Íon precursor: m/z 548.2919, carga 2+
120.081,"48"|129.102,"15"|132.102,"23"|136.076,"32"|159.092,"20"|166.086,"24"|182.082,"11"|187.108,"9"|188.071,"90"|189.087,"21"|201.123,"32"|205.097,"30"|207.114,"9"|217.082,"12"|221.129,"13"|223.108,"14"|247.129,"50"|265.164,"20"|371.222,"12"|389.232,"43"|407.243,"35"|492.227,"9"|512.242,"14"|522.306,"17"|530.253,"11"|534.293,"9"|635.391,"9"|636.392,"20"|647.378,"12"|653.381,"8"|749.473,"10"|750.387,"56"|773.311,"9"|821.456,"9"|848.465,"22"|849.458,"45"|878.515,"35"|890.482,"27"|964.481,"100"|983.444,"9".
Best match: KYLELCVDL
Chance of being right: 99%
Mods: none; Elemental formula: C50H82N10O15S; Calculated mass: 1094.5682 Da; Precursor error: +1.0 ppm; Bond coverage: 5 of 8; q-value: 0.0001; Taxon: Homo sapiens; Order not fixed by the main ion series: K1-E4
Fragment matches: 132.10 y1, 136.08 imm(Y), 247.13 y2, 534.29 b4, 647.38 b5, 750.39 b6, 821.46 a7, 849.46 b7, 964.48 b8

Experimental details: Organism(s): Homo sapiens. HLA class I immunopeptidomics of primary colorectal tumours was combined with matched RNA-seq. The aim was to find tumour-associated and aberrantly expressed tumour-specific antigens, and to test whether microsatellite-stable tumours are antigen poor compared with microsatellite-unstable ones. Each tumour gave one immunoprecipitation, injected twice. Sample conditions: material: primary tumor tissue (sigmoid colon); clinical group: colon adenocarcinoma; extract: HLA class I peptides (W6/32 immunoprecipitation). Prep note: protease digestion skipped. Source instrument: Orbitrap Ascend.